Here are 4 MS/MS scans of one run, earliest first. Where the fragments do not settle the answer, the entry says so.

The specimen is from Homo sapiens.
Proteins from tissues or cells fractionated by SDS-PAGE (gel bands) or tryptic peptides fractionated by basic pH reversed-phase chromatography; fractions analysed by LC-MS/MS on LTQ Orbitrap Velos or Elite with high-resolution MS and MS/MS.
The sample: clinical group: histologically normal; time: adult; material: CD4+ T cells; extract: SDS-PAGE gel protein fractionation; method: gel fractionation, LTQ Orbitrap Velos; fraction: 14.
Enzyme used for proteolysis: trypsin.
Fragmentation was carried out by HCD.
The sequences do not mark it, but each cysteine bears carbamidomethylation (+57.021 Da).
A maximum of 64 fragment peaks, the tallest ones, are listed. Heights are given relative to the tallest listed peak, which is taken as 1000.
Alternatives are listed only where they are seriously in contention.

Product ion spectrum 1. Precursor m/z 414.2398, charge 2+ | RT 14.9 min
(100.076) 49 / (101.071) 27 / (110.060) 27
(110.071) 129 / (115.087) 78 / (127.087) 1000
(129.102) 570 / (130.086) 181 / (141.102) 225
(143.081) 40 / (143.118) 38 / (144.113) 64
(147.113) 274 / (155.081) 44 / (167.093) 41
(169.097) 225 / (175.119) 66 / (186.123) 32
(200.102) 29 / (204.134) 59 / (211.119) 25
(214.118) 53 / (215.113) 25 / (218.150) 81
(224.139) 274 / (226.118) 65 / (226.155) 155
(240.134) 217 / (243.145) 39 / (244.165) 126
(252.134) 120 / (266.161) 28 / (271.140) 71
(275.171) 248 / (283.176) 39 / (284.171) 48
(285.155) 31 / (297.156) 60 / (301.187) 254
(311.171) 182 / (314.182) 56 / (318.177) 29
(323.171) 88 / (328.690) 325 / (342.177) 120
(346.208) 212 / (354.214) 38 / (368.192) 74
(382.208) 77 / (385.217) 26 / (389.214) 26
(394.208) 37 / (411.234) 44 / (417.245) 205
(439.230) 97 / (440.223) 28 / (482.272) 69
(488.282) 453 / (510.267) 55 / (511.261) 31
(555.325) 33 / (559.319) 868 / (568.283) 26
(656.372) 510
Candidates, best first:
1. [Carbamyl]-KPAAAAGAK 99%
Monoisotopic mass: 826.4661 Da
Matched peaks: {"y1": 147.113, "y2": 218.150, "y3": 275.171, "y4": 346.208, "y5": 417.245, "y6": 488.282, "y7": 559.319, "y8": 656.372, "y8++": 328.690, "b4": 411.234, "b5": 482.272, "y1-H2O": 129.102, "y1-NH3": 130.086, "b2-NH3": 252.134, "b3-NH3": 323.171, "b4-NH3": 394.208, "b7-NH3++": 297.156, "a1": 144.113, "int(AA-CO)": 115.087, "int(PA-CO)": 141.102, "int(AA)": 143.081, "int(PA)": 169.097, "int(AAG)": 200.102, "int(AAA)": 214.118, "int(PAA)": 240.134, "int(AAAG)": 271.140, "int(AAAA)": 285.155, "int(PAAA)": 311.171, "int(PAAAA)": 382.208, "int(PAAAAG)": 439.230}

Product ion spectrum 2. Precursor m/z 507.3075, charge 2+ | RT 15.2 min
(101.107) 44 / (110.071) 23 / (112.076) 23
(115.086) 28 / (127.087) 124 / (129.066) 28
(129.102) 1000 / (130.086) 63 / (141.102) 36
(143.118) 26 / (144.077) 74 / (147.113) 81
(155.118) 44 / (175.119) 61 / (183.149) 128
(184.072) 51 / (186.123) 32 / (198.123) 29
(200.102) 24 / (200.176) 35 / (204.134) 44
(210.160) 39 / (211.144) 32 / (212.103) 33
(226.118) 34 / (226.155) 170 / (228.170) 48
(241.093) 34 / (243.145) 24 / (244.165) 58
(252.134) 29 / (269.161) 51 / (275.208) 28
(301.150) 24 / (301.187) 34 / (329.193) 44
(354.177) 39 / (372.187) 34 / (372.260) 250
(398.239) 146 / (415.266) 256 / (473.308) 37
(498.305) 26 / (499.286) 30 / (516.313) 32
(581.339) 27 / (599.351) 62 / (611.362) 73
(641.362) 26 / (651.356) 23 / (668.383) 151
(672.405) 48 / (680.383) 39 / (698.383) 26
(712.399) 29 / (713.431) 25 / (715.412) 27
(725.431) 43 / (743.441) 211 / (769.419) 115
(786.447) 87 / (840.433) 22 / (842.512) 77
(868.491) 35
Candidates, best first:
1. KVAGAATPK[Carbamyl]K 99%
Monoisotopic mass: 1012.6029 Da
Matched peaks: {"y1": 147.113, "y3": 415.266, "y4": 516.313, "y7": 715.412, "y8": 786.447, "b2": 228.170, "b6": 498.305, "b7": 599.351, "y1-H2O": 129.102, "y1-NH3": 130.086, "y2-NH3": 301.187, "y3-NH3": 398.239, "y4-NH3": 499.286, "y6-NH3": 641.362, "y7-NH3": 698.383, "y8-NH3": 769.419, "y9-NH3": 868.491, "b2-H2O": 210.160, "b2-NH3": 211.144, "b7-H2O": 581.339, "a1": 101.107, "a2": 200.176, "int(AGA)": 200.102, "int(GAAT)": 301.150}

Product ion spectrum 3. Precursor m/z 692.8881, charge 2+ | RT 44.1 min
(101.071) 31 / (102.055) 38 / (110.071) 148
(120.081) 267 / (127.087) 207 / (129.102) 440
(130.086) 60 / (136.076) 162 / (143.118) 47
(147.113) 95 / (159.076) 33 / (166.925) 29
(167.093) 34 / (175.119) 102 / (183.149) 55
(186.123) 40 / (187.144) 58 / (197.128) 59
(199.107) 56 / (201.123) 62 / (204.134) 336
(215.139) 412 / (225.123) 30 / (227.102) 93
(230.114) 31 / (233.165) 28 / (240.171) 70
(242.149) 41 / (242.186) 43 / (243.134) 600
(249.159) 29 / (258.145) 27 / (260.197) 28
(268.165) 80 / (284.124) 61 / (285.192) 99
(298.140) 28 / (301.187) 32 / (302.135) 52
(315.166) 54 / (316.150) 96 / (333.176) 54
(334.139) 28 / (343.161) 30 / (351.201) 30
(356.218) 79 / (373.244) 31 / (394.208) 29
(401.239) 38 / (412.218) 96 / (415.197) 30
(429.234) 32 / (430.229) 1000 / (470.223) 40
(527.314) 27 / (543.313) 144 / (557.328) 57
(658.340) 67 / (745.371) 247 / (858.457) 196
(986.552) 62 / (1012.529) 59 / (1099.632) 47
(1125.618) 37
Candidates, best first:
1. [Carbamyl]-IEIKLSDIPEGK 60%
2. IEIK[Carbamyl]LSDIPEGK 40%
Matched peaks under the best match: {"y1": 147.113, "y2": 204.134, "y3": 333.176, "y4": 430.229, "y5": 543.313, "y6": 658.340, "y7": 745.371, "y8": 858.457, "y9": 986.552, "y10": 1099.632, "b4": 527.314, "y1-NH3": 130.086, "y2-H2O": 186.123, "y3-H2O": 315.166, "y3-NH3": 316.150, "y4-H2O": 412.218, "a1": 129.102, "a2": 258.145, "int(PE-CO)": 199.107, "int(LS)": 201.123, "int(EI-CO)": 215.139, "int(EI-H2O)": 225.123, "int(PE)": 227.102, "int(IK)": 242.186, "int(EI)": 243.134, "int(PEG)": 284.124, "int(LSDI)": 429.234, "imm. E": 102.055}

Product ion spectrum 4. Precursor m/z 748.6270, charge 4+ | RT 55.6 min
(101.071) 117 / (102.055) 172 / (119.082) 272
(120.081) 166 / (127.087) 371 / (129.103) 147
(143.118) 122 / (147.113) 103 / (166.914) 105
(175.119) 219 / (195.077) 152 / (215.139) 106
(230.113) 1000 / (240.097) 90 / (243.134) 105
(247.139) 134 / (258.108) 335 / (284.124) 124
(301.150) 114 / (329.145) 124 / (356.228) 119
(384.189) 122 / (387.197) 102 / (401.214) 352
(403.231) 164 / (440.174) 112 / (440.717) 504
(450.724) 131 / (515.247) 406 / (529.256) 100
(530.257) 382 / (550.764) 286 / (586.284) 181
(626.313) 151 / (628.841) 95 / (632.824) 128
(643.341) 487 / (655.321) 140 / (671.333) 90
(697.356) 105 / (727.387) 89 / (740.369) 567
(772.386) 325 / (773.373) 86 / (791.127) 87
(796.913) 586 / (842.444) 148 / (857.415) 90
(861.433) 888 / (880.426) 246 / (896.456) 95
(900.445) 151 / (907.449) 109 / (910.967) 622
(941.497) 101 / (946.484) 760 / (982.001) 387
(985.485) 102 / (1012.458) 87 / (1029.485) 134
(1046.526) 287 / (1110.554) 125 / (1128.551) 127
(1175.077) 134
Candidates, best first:
1. [Carbamyl]-TQKEIEQEAAVELSQLRDPQHDLDR 99%
Monoisotopic mass: 2990.4694 Da
Matched peaks: {"y1": 175.119, "y3": 403.231, "y5": 655.321, "y7": 880.426, "y7++": 440.717, "y10++": 632.824, "y12++": 740.369, "y13++": 796.913, "y14++": 861.433, "y15++": 910.967, "y16++": 946.484, "y17++": 982.001, "y18++": 1046.526, "y19++": 1110.554, "y20++": 1175.077, "b3": 401.214, "b4": 530.257, "b5": 643.341, "b6": 772.386, "b7": 900.445, "b7++": 450.724, "b8": 1029.485, "b8++": 515.247, "b9++": 550.764, "b10++": 586.284, "b3-NH3": 384.189, "b5-NH3": 626.313, "b8-NH3": 1012.458, "int(EI-CO)": 215.139, "int(EQ-CO)": 230.113, "int(EQ-H2O)": 240.097, "int(EI)": 243.134, "int(EQ)": 258.108, "int(QEA)": 329.145, "imm. Q": 101.071, "imm. E": 102.055}